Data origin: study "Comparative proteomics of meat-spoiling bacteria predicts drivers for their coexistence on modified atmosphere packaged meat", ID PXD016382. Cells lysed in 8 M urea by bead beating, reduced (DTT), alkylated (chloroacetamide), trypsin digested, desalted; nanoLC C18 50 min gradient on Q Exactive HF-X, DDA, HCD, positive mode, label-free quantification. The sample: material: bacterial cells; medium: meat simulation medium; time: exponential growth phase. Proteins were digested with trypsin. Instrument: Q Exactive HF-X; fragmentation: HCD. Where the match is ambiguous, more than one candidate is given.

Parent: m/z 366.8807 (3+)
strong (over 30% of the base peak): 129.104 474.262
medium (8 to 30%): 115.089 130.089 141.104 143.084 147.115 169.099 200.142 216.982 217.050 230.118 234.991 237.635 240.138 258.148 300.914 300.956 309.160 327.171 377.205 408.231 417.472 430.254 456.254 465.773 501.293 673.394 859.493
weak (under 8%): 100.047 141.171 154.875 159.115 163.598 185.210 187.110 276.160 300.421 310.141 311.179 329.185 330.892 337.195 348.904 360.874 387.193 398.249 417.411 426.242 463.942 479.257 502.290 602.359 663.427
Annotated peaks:
- 115.089: int. AA-CO
- 129.104: y1-H2O
- 130.089: y1-NH3
- 141.104: a2
- 143.084: int. AA
- 147.115: y1
- 159.115: int. SV-CO
- 169.099: b2
- 187.110: int. SV
- 200.142: int. AK
- 230.118: int. AAS
- 237.635: y4(2+)
- 240.138: b3
- 258.148: y2-H2O
- 276.160: y2
- 309.160: b4-H2O
- 327.171: b4
- 329.185: int. AASV
- 360.874: precursor-H2O(3+)
- 377.205: y3
- 408.231: b5-H2O
- 426.242: b5
- 430.254: y8(2+)
- 456.254: y4-H2O
- 465.773: y9(2+)
- 474.262: y4
- 501.293: y10(2+)
- 602.359: y5
- 673.394: y6
- 859.493: y8
Proposed peptide: PAASVAKPTEK (99%)
Molecular formula: C48H83N13O16 | Calculated monoisotopic mass: 1097.6081 Da | Precursor mass error: +11.1 ppm | Backbone bonds with an ion: 10 of 10 | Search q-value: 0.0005 | Observed mass: 1097.620 Da